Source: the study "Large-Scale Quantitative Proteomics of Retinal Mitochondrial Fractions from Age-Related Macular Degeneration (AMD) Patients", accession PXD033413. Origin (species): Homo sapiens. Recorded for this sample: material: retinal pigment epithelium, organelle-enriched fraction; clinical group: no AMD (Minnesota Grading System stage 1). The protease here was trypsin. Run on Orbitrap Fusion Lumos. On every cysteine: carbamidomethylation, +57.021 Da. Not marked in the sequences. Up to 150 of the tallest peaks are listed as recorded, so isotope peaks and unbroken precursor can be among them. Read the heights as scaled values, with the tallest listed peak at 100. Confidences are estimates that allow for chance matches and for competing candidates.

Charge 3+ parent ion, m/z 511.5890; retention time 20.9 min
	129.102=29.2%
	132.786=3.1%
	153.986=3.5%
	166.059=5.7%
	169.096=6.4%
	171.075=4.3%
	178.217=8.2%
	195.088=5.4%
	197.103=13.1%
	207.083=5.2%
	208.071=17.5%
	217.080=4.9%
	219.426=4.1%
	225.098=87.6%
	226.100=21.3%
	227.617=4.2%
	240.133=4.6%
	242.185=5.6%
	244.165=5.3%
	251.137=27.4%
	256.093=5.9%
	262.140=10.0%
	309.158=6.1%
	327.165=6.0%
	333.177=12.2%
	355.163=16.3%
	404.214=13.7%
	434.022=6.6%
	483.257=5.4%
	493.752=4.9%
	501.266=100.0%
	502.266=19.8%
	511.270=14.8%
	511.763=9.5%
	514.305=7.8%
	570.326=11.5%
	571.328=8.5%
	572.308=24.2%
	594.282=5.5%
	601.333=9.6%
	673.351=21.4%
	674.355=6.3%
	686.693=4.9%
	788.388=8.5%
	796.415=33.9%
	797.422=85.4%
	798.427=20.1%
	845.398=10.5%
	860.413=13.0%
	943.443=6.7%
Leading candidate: LKGSGASSGDTAPAADK [99%]
Calculated monoisotopic mass: 1531.7478 Da
Matched intensity: 47%
Cleavages seen: 11 of 16
Order not fixed by the main ion series: L1-K2, G3-A6, D16-K17
Fragment matches:
* 262.140 = y2
* 333.177 = y3
* 404.214 = y4
* 501.266 = y5
* 251.137 = y5++
* 572.308 = y6
* 673.351 = y7
* 788.388 = y8
* 845.398 = y9
* 242.185 = b2
* 514.305 = b6
* 601.333 = b7
* 860.413 = b10
* 129.102 = y1-H2O
* 483.257 = y5-H2O
* 943.443 = b11-H2O
* 169.096 = int(AP)
* 217.080 = int(DT)
* 240.133 = int(APA)
* 355.163 = int(PAAD)
* 502.266 = y5 isotope
* 674.355 = y7 isotope